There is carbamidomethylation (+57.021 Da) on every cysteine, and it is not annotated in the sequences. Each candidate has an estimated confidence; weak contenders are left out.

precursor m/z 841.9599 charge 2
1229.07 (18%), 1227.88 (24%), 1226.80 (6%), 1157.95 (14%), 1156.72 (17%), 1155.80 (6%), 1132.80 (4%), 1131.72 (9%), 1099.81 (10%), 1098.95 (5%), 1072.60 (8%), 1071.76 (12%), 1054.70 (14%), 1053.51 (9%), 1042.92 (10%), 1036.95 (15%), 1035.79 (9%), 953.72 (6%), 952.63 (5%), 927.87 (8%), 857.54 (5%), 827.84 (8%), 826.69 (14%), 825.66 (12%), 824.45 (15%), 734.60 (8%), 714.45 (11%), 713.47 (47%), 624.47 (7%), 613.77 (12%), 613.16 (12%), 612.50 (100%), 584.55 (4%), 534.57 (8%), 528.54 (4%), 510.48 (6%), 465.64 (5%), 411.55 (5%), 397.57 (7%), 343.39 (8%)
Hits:
#1 LDNIAGGN(deam)TLTPGAVLR [0.80]
#2 LDN(deam)IAGGNTLTPGAVLR [0.15]
Positional isomers that this scan does not fully resolve.
Species: Streptomyces lividans | Neutral mass: 1681.905 Da
Explained peaks, taking the likeliest candidate:
343.39  b3
510.48  b5-NH3
584.55  b6
612.50  y6
624.47  b7-NH3
713.47  y7
714.45  y7 M+1
826.69  y8
827.84  y8 M+1
857.54  b9
927.87  y9
952.63  b10-H2O
953.72  b10-NH3
1042.92  y10
1053.51  b11-H2O
1054.70  b11-NH3
1071.76  b11
1072.60  b11 M+1
1099.81  y11
1156.72  y12
1227.88  y13
1229.07  y13 M+1

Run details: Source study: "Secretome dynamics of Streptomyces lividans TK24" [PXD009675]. Sample from Streptomyces lividans TK24. Experimental condition: strain: TK24; material: culture supernatant (secretome); medium: minimal medium; time: late-log exponential phase; method: in-solution digestion. Cleaved with trypsin. These are CID spectra. Low-resolution MS/MS; allow 0.5 m/z on fragment masses.